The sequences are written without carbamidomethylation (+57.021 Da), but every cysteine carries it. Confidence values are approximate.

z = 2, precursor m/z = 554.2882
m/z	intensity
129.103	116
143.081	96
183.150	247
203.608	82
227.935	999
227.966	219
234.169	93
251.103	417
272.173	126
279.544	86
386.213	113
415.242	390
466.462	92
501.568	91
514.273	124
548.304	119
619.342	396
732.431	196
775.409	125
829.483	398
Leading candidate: DYPLASKDAK
Assignment confidence: very high
Mods: none
Error: +1.0 ppm
Share of listed intensity explained: 48%
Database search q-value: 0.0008
Matched peaks: 129.103 = y1-18; 251.103 = a2; 415.242 = y8^2; 548.304 = y5; 619.342 = y6; 732.431 = y7; 775.409 = b7; 829.483 = y8

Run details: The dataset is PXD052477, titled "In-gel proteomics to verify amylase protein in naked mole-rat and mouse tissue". Organisms in this study: Mus musculus and Heterocephalus glaber. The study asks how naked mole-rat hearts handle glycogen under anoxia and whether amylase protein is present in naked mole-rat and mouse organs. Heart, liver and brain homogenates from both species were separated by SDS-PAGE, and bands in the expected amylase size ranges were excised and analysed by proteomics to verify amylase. Experimental condition: extract: in-gel tryptic digest. Proteins were digested with trypsin. Which instrument and fragmentation? Orbitrap Exploris 480 and HCD.